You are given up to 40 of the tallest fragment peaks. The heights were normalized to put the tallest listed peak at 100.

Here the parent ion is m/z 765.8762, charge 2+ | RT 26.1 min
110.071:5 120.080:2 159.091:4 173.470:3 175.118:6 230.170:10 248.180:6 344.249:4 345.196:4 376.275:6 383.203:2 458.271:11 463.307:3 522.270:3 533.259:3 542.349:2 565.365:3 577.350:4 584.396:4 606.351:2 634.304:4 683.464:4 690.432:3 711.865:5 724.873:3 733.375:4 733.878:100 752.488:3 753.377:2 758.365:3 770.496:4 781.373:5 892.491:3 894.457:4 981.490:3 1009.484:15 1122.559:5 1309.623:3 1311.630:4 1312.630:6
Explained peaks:
  175.118 y1 +R
  522.270 y4 +M[Oxidation]TV
  345.196 b1 +[TMT6plex]-D
  533.259 b3 +GM
  634.304 b4 +T
  781.373 b5 +F
  894.457 b6 +L
  1009.484 b7 +D
  458.271 y4-CH4SO
  1122.559 y10-CH4SO
  753.377 a5
  981.490 a7
  733.878 parent-CH4SO^2
  120.080 imm(F)
  230.170 intact tag
Top candidate: [TMT6plex]-DGMTFLDM[Oxidation]TVR
Match confidence: 99%
Mods: a TMT 6/10/11-plex tag on the N-terminus and oxidation on M8
Theoretical neutral mass: 1529.7421 Da
Mass error: -2.8 ppm
Bond coverage: 7 of 10
From protein: UTP--glucose-1-phosphate uridylyltransferase (CTHT_0053750, G0SBJ0)
Organism: Chaetomium thermophilum
Precursor neutral mass: 1529.738 Da
Order not shown by the fragments: G2-M3, M8-V10

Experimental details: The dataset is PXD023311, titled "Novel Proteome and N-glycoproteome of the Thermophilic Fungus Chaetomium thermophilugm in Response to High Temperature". In terms of species, the sample is from Thermochaetoides thermophila. Conditions of this sample: strain: CGMCC 3.17990; material: mycelium; medium: CCM medium; time: 3 days growth; temperature: 30, 50 and 55 °C mixed in one TMT set; fraction: 5. The protein sample was treated with trypsin for digestion. MS/MS on Q Exactive Plus, fragmentation by HCD.